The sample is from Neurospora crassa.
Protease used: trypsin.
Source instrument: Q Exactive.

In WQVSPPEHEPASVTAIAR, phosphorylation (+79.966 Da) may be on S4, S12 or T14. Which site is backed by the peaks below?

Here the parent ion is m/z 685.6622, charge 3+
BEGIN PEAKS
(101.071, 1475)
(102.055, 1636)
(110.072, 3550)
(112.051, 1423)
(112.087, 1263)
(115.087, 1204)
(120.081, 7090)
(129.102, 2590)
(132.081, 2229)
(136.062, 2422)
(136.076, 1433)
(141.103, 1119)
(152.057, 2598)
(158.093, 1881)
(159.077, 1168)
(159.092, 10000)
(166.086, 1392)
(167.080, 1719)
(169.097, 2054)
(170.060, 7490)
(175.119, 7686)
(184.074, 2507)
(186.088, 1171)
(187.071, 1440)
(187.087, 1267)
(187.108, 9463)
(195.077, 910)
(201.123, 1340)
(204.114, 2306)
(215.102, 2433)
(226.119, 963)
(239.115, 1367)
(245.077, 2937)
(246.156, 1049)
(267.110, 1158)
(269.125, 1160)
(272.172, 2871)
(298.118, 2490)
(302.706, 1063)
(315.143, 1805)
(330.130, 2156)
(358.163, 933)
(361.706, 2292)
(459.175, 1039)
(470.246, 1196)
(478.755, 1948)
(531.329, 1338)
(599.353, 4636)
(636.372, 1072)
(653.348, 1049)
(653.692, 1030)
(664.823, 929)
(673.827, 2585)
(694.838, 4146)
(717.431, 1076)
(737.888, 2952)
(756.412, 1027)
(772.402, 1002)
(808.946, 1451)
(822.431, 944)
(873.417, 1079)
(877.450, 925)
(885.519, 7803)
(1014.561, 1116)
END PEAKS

Fits S4, not S12: y_14++ at 737.888, y_9 at 885.519 and y_10 at 1014.561. y_5 at 531.329, y_14++ at 737.888 and y_9 at 885.519: consistent with S4, not with T14. The answer is S4, corresponding to WQVS(ph)PPEHEPASVTAIAR.

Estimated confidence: 0.99
Annotated peaks:
- immonium Q, 101.071
- immonium E, 102.055
- immonium H, 110.072
- immonium R-NH3, 112.087
- y_1-NH3, 158.093
- immonium W, 159.092
- y_1, 175.119
- y_2, 246.156
- b_2-NH3, 298.118
- b_2, 315.143
- y_5, 531.329
- y_7, 717.431
- y_14++, 737.888
- y_15-H3PO4++, 772.402
- y_9, 885.519
- y_10, 1014.561